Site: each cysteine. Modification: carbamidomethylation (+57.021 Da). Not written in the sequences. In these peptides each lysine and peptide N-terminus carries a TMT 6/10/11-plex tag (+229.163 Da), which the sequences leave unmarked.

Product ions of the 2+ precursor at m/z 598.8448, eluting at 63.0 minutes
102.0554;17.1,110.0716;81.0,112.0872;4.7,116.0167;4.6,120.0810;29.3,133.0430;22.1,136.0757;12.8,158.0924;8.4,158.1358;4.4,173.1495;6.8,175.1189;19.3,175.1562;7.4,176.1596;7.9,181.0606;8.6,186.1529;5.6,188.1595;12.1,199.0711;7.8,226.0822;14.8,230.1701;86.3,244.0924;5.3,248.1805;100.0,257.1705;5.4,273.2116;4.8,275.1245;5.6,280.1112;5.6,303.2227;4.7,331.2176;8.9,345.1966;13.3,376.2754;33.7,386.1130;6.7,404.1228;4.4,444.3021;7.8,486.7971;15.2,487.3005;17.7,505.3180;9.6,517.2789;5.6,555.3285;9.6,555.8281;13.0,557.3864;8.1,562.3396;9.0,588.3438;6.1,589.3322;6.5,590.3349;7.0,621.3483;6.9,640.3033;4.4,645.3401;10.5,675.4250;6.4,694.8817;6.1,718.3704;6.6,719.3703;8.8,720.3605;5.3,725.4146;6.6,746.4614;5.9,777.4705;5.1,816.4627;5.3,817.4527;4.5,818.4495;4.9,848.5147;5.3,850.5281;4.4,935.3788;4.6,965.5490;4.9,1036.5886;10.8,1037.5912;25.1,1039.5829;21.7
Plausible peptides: {"TIIYGSTGR": 0.80}
Observed mass: 1195.675 Da
Fragment matches: imm. R-NH3 112.0872; imm. Y 136.0757; y(1)-NH3 158.0924; y(1) 175.1189; tag ion 230.1701; a(1) 303.2227; b(1) 331.2176; b(2) 444.3021; b(3) 557.3864; prec-NH3^2 590.3349; y(6) 640.3033; b(5) 777.4705; b(7) 965.5490

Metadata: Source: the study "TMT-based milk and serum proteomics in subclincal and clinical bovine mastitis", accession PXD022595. The sample derives from Bos taurus. The sample: material: serum. Proteolytic enzyme: trypsin. For these measurements the instrument was Q Exactive.